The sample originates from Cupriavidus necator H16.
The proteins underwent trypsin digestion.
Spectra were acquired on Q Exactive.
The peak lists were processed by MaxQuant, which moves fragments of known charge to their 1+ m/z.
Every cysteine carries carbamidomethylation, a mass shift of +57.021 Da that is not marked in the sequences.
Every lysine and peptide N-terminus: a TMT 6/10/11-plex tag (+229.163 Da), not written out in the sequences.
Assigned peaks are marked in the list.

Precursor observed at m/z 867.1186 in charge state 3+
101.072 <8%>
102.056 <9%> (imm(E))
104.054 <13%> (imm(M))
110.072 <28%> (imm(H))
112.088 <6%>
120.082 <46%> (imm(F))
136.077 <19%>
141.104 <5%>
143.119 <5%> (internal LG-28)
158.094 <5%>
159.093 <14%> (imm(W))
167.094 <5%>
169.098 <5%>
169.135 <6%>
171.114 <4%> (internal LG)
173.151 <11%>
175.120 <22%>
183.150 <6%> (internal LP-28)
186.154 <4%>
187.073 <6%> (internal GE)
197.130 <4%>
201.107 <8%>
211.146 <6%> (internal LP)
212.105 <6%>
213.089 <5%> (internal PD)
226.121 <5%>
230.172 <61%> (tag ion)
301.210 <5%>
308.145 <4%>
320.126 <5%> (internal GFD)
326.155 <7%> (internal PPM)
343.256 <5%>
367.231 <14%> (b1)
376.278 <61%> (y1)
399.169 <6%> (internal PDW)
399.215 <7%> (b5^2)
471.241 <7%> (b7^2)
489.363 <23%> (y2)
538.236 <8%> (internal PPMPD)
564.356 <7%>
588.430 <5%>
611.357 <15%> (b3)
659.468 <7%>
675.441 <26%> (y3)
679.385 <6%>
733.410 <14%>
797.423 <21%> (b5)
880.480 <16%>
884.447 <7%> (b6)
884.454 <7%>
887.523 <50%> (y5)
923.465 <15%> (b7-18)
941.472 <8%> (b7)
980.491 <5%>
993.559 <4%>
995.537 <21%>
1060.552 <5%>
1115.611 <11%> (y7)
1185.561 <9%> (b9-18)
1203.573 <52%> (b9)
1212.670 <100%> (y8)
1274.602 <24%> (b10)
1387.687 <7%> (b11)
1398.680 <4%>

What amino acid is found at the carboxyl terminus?
K = lysine.

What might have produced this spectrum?
HMLGESGFDALPPMPDWLK - 99%

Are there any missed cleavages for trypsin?
None present.

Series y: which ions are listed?
y1, y2, y3, y5, y7 and y8.